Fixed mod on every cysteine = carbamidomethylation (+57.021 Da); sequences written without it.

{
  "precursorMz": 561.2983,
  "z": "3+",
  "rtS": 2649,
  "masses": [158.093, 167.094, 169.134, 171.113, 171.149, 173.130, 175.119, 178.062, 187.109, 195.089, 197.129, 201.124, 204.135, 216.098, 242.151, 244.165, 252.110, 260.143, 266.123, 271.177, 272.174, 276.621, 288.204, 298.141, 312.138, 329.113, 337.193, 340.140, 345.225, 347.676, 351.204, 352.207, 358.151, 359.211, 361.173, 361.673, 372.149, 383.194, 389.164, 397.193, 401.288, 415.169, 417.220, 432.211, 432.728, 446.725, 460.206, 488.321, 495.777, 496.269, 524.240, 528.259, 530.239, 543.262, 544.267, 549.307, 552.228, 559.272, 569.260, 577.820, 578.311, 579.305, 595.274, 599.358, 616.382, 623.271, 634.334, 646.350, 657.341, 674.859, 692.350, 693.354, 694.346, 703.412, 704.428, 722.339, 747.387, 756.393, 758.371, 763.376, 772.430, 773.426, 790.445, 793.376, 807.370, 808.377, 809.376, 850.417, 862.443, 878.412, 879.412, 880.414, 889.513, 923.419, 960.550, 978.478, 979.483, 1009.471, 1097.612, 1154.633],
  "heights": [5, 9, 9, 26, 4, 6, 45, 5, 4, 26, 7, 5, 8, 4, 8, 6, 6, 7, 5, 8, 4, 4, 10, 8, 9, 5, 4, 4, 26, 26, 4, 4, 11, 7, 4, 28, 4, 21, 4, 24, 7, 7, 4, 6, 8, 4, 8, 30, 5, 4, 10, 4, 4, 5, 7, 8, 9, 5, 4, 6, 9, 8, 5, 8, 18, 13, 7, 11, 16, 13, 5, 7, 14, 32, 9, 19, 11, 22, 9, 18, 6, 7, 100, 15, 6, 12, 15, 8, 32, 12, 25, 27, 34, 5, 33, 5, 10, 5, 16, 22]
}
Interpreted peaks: 175.119 is y(1) +R, 288.204 is y(2) +I, 401.288 is y(3) +I, 488.321 is y(4) +S, 616.382 is y(5) +Q, 703.412 is y(6) +S, 352.207 is y(6)^2, 790.445 is y(7) +S, 889.513 is y(8) +V, 960.550 is y(9) +A, 1097.612 is y(10) +H, 549.307 is y(10)^2, 1154.633 is y(11) +G, 577.820 is y(11)^2, 646.350 is y(12)^2 +H, 674.859 is y(13)^2 +G, 756.393 is y(14)^2 +Y, 171.113 is b(2) +GL, 528.259 is b(5) +YGH, 722.339 is b(7) +GH, 361.673 is b(7)^2, 793.376 is b(8) +A, 397.193 is b(8)^2, 446.725 is b(9)^2 +V, 979.483 is b(10) +S, 158.093 is y(1)-NH3, 271.177 is y(2)-NH3, 599.358 is y(5)-NH3, 772.430 is y(7)-H2O, 747.387 is y(14)-H2O^2, 694.346 is a(7), 167.094 is internal GH-CO, 173.130 is internal SI-CO, 187.109 is internal VS, 195.089 is internal GH, 201.124 is internal SI, 216.098 is internal SQ, 252.110 is internal GHG, 358.151 is internal YGH
Matches:
#1 GLYGHGHAVSSQSIIR [secure]
Modified residues: none
Formula: C73H116N24O22
Mass error: +2.1 ppm
Intensity explained: 55%
Backbone bonds with an ion: 14 of 15
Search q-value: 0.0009
Measured neutral mass: 1680.873 Da
Cleavage: one end was not made by the enzyme
Order taken from the database: G1-L2

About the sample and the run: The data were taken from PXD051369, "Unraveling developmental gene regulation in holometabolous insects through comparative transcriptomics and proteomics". Sample source (organism): Bombyx mori. Experimental condition: material: whole animal; time: pupa, day 3 post-pupation; stage: pupa. Digest: trypsin. Tandem mass spectra were obtained on Orbitrap Exploris 480 by means of HCD fragmentation.